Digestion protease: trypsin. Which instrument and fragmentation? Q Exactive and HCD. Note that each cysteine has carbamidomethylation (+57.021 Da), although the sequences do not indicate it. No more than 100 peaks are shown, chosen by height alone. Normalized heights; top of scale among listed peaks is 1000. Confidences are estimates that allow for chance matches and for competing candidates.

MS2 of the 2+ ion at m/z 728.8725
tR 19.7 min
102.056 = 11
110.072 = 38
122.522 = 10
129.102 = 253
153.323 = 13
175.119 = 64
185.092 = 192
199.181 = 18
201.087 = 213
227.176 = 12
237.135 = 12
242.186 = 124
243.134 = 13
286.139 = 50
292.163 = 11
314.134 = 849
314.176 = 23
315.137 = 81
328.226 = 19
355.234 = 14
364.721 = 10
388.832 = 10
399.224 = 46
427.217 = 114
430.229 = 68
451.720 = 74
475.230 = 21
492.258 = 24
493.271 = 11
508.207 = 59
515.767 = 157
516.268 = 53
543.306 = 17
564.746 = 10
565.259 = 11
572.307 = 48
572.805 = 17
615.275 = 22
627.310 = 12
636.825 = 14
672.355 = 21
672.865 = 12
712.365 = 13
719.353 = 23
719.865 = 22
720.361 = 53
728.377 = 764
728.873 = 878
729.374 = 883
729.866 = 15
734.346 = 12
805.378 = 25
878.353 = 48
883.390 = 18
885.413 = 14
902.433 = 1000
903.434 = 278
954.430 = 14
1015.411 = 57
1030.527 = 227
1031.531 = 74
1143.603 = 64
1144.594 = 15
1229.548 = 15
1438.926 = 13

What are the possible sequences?
(+42.01)-AAEIKPATQSNER
Conf.: very strong, 99%

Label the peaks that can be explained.
102.056 → immonium E
175.119 → y1
185.092 → b2
201.087 → internal AE
242.186 → internal IK
243.134 → internal EI
286.139 → a3
314.134 → b3
315.137 → b3 13C
399.224 → a4
427.217 → b4
451.720 → y8++
515.767 → y9++
516.268 → y9++ 13C
572.307 → y10++
572.805 → y10++ 13C
636.825 → y11++
672.355 → y12++
719.865 → parent-H2O++
720.361 → parent-NH3++
728.873 → parent++
729.374 → parent++ 13C
734.346 → y6
805.378 → y7
885.413 → y8-NH3
902.433 → y8
903.434 → y8 13C
1030.527 → y9
1031.531 → y9 13C
1143.603 → y10